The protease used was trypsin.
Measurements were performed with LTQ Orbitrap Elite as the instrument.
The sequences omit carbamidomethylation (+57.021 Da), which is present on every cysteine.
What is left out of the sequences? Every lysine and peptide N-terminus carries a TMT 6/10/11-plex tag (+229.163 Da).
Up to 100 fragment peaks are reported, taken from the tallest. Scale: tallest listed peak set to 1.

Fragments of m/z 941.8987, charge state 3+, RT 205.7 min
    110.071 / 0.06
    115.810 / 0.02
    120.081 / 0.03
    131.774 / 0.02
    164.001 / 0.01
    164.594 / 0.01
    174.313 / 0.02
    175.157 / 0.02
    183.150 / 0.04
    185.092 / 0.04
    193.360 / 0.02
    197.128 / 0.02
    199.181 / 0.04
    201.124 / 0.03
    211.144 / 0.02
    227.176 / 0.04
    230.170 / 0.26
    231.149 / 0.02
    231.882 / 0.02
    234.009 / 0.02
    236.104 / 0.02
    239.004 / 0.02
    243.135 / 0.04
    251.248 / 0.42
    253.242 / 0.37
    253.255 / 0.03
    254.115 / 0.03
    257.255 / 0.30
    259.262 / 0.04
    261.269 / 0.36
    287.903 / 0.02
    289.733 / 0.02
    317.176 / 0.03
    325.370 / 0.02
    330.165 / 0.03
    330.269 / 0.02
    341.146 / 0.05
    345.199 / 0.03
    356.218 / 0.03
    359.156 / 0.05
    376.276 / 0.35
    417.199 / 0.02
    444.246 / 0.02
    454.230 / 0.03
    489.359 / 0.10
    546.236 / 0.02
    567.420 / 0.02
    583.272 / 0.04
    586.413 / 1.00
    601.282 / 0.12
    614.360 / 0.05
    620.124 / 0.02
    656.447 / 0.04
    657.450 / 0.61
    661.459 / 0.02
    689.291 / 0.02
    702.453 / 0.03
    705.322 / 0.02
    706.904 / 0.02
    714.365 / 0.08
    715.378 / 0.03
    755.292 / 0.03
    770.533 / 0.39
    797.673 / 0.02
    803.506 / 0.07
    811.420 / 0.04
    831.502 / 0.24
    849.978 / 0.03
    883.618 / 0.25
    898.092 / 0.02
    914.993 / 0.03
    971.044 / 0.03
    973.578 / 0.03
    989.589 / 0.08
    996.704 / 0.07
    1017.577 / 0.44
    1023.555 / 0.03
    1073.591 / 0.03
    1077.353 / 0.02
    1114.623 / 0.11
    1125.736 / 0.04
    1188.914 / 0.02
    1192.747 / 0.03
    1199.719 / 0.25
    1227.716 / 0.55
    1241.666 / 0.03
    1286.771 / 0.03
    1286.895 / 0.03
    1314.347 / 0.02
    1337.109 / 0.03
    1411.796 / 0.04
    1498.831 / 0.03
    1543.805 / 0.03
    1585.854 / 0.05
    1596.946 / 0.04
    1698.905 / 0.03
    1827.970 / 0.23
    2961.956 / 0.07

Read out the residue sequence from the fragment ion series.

From precursor m/z 941.8987 and charge 3+, the neutral mass comes to 2822.674 Da.

y ions: C-terminus first, starting mass water plus a proton (19.018):
y1 376.276: +357.258 = K(+229.16)
y2 489.359: +113.083 = L/I
y3 586.413: +97.054 = P
y4 657.450: +71.037 = A
y5 770.533: +113.083 = L/I
y6 883.618: +113.085 = L/I
y7 996.704: +113.086 = L/I
y8 1125.736: +129.032 = E
End of the y ladder to MH+: 1697.95 = a stretch that the mass alone does not identify

Stepping through the b ions from the N-terminus, beginning from a proton (1.007):
b1 345.199: +344.192 = D with the terminal +229.16
b2 702.453: +357.254 = K(+229.16)
b3 831.502: +129.049 = E
b4 1017.577: +186.075 = W
b5 1114.623: +97.046 = P
b6 1227.716: +113.093 = L/I
b8 1411.796: +184.080 = a gap, perhaps P + S
b9 1498.831: +87.035 = S
b10 1585.854: +87.023 = S

b 1585.854 plus y 1125.736 differs from the neutral mass plus two protons by 113.10 = L/I

Putting the steps together: DKEWPL[184.080 Da]SSLELLLAPLK. This is not a full sequence. Leu and Ile weigh the same, so both are written L.

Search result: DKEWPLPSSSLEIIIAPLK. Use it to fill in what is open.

184.080 = PS (calculated 184.085)
Peptide mass: 2822.677 Da (calculated).

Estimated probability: 0.99
Peak identities:
- 183.150: internal PL-CO
- 185.092: internal PS
- 199.181: internal II-CO
- 201.124: internal SL
- 211.144: internal PL
- 227.176: internal II
- 230.170: cleaved tag
- 243.135: internal LE
- 330.165: internal SLE
- 345.199: b1+
- 356.218: internal LEI
- 359.156: internal PSSS
- 376.276: y1+
- 417.199: internal SSLE
- 489.359: y2+
- 586.413: y3+
- 601.282: internal PSSSLE
- 614.360: b6++
- 657.450: y4+
- 702.453: b2+
- 770.533: y5+
- 803.506: a3+
- 831.502: b3+
- 849.978: b11++
- 883.618: y6+
- 971.044: b13++
- 989.589: a4+
- 996.704: y7+
- 1017.577: b4+
- 1114.623: b5+
- 1125.736: y8+
- 1199.719: a6+
- 1227.716: b6+
- 1411.796: b8+
- 1498.831: b9+
- 1585.854: b10+